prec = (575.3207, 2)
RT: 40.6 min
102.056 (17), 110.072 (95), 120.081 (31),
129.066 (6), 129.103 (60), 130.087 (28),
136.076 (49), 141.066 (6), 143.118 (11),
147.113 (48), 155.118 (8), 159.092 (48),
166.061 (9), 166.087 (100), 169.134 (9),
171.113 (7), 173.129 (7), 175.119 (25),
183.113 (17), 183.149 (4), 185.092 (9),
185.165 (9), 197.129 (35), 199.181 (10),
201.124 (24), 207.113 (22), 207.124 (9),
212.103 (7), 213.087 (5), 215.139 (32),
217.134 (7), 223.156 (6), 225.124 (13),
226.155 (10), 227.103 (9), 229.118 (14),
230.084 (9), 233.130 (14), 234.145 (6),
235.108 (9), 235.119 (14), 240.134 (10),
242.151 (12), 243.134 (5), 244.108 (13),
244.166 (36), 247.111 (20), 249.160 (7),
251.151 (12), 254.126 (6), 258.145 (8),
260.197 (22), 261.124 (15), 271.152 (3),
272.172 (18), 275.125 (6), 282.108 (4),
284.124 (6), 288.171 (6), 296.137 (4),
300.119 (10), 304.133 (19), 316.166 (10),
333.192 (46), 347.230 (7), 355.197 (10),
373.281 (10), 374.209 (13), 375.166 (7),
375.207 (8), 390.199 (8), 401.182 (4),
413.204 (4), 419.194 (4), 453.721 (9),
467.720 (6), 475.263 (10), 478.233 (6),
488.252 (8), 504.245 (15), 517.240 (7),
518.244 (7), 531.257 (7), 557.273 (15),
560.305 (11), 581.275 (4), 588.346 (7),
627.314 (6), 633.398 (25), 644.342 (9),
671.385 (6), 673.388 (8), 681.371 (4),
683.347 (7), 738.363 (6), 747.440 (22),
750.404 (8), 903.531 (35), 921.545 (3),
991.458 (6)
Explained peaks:
| m/z | ion |
|---|---|
| 147.11 | y1+ |
| 260.20 | y2+ |
| 373.28 | y3+ |
| 633.40 | y5+ |
| 747.44 | y6+ |
| 903.53 | y8+ |
| 247.11 | b2+ |
| 304.13 | b3+ |
| 517.24 | b5+ |
| 129.10 | y1-H2O+ |
| 130.09 | y1-NH3+ |
| 183.11 | b2-CH4SO+ |
| 240.13 | b3-CH4SO+ |
| 136.08 | immonium Y |
Peptide: VM[+15.9949]GVNPYILK (0.99)
Formula: C53H88N12O14S
Monoisotopic mass: 1148.6264 Da
Share of listed intensity explained: 25%
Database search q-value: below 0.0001
Taxon: Homo sapiens
Measured neutral mass: 1148.627 Da
Order not fixed by the main ion series: V1-M2, P6-Y7

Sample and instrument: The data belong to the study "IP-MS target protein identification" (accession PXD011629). Recorded for this sample: material: SDS-PAGE gel band of immunoprecipitate; treatment: immunoprecipitation with monoclonal antibody; extract: antibody pull-down, in-gel digest. enzyme=trypsin. The fragments were produced by HCD.